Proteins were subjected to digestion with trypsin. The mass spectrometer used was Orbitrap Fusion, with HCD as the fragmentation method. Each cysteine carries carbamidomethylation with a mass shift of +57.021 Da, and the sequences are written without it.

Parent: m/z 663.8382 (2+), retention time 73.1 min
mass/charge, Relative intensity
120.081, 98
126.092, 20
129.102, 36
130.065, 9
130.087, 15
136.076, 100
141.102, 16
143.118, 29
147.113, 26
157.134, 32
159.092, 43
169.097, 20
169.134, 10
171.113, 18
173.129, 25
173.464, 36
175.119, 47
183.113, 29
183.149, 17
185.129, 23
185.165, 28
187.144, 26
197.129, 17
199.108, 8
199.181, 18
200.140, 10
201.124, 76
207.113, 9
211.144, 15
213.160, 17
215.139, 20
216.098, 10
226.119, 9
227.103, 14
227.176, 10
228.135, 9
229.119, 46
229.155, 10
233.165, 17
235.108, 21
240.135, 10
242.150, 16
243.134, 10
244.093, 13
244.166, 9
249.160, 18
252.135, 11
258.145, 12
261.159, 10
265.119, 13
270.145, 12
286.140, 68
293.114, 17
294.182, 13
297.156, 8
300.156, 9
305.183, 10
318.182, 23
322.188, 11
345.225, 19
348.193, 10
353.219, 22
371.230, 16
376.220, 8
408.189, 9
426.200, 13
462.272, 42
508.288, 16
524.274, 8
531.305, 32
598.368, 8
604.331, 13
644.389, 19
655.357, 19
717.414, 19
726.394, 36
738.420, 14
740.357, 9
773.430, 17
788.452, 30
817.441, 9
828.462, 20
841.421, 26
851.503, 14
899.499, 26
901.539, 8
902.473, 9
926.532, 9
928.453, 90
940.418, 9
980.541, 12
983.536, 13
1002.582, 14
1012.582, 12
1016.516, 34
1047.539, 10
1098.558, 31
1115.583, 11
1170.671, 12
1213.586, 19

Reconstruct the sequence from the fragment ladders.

The 2+ precursor at m/z 663.8382 corresponds to a neutral mass of 1325.662 Da.

y-ion ladder, read starting at the C-terminus, from H2O plus a proton (19.018):
y1 175.119: +156.101 = R
y2 322.188: +147.069 = F
y4 508.288: +186.100 = a gap that could be S + V
y5 655.357: +147.069 = F
y6 726.394: +71.037 = A
y7 841.421: +115.027 = D
y8 928.453: +87.032 = S
y10 1098.558: +170.105 = a gap that could be A + V, or G + L/I
y11 1213.586: +115.028 = D
End of the y ladder to MH+: 113.08 = L/I

Reading from the N-terminal end, the b series starts at a proton (1.007):
b2 229.119: +228.112 = a gap that could be D + L/I, or E + V, or M + P
b3 286.140: +57.021 = G

Across the two ladders, b 286.140 to the complement of y 928.453: 113.08 = L/I

Reading, N- to C-terminus: LDGLSDAF<gap 186.100>FR (unresolved stretches are given as masses). Read L as L or I.

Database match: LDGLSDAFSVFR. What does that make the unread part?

186.100: SV, 186.100 by calculation
Whole peptide: calculated 1325.662 Da, measured 1325.662.

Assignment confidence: confident
Assigned peaks: 120.081 [immonium F], 175.119 [y1], 201.124 [a2], 229.119 [b2], 258.145 [a3], 286.140 [b3], 322.188 [y2], 508.288 [y4], 655.357 [y5], 726.394 [y6], 841.421 [y7], 928.453 [y8], 1098.558 [y10], 1213.586 [y11]